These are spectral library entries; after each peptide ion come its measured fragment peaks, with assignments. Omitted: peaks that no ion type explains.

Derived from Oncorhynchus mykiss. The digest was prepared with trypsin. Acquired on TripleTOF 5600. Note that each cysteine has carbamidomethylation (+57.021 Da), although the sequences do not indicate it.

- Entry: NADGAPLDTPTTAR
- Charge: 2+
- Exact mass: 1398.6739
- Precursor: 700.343
341.106,5 = b4-NH3
486.258,14 = y9++
545.310,8 = y5
646.357,14 = y6
761.386,9 = y7
953.508,8 = y9-H2O
954.491,6 = y9-NH3
971.518,100 = y9
1042.548,6 = y10
1099.567,5 = y11
1214.586,5 = y12
Chance of being right: 99%

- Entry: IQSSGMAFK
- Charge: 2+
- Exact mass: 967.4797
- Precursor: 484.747
214.152,3 = a2
225.124,9 = b2-NH3
242.152,17 = b2
294.184,8 = y2
365.215,8 = y3
475.744,6 = prec-H2O++
476.236,5 = prec-NH3++
553.281,7 = y5
640.315,9 = y6
727.347,100 = y7
855.416,10 = y8
Chance of being right: 99%

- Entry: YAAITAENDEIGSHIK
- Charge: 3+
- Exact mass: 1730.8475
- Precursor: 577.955
207.113,73 = a2
235.111,70 = b2
286.179,11 = int AIT
306.147,46 = b3
395.202,10 = int IGSH
397.256,21 = y3
506.761,7 = y9++
541.307,83 = y5
571.284,10 = y10++
606.791,8 = y11++
648.316,7 = y12-H2O++
648.801,7 = y12-NH3++
654.394,48 = y6
713.870,24 = y13++
720.350,6 = b7
765.436,6 = y7-H2O
783.443,36 = y7
881.453,6 = y8-NH3
898.465,34 = y8
995.484,14 = y9-NH3
1012.500,50 = y9
1123.558,8 = y10-H2O
1124.538,12 = y10-NH3
1141.547,55 = y10
1212.606,30 = y11
1295.632,6 = y12-H2O
1313.636,100 = y12
1479.753,10 = y14-H2O
1497.747,55 = y14
1568.785,14 = y15
Chance of being right: 99%